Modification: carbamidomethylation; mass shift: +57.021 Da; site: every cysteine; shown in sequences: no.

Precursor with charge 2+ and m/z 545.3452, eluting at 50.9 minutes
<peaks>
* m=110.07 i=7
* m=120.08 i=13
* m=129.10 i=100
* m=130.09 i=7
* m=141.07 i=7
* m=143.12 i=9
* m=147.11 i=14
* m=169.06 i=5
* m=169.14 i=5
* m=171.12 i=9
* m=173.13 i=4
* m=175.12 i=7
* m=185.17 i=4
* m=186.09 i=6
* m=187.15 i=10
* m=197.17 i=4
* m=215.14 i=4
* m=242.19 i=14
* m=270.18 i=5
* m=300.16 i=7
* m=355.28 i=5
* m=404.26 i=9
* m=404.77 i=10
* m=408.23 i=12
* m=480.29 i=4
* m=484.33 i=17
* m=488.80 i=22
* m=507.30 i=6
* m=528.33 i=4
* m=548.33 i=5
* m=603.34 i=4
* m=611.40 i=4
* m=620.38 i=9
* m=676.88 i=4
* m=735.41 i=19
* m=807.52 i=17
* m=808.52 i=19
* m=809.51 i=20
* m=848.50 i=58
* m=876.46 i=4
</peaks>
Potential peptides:
  LKLDLVGGFK: confident, 99%
Modified residues: none; Calculated mass: 1088.6594 Da; Order taken from the database: G7-F9
Explained peaks:
<peaks>
* m=110.07 i=7 "?"
* m=120.08 i=13 "imm(F)"
* m=129.10 i=100 "y1-H2O+"
* m=130.09 i=7 "y1-NH3+"
* m=141.07 i=7 "?"
* m=143.12 i=9 "?"
* m=147.11 i=14 "y1+"
* m=169.06 i=5 "?"
* m=169.14 i=5 "?"
* m=171.12 i=9 "?"
* m=173.13 i=4 "?"
* m=175.12 i=7 "?"
* m=185.17 i=4 "?"
* m=186.09 i=6 "?"
* m=187.15 i=10 "?"
* m=197.17 i=4 "?"
* m=215.14 i=4 "?"
* m=242.19 i=14 "b2+"
* m=270.18 i=5 "internal LVG"
* m=300.16 i=7 "?"
* m=355.28 i=5 "b3+"
* m=404.26 i=9 "?"
* m=404.77 i=10 "?"
* m=408.23 i=12 "y4+"
* m=480.29 i=4 "y9-NH3++"
* m=484.33 i=17 "?"
* m=488.80 i=22 "y9++"
* m=507.30 i=6 "y5+"
* m=528.33 i=4 "?"
* m=548.33 i=5 "?"
* m=603.34 i=4 "?"
* m=611.40 i=4 "?"
* m=620.38 i=9 "y6+"
* m=676.88 i=4 "?"
* m=735.41 i=19 "y7+"
* m=807.52 i=17 "?"
* m=808.52 i=19 "?"
* m=809.51 i=20 "?"
* m=848.50 i=58 "y8+"
* m=876.46 i=4 "?"
</peaks>

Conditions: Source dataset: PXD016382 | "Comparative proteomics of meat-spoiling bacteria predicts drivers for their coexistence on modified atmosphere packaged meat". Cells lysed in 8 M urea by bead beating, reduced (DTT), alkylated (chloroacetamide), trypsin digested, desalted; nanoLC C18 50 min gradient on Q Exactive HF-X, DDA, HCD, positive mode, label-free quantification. Sample details: material: bacterial cells; medium: meat simulation medium; time: exponential growth phase. The protease here was trypsin. How were the spectra acquired? On Q Exactive HF-X, using HCD.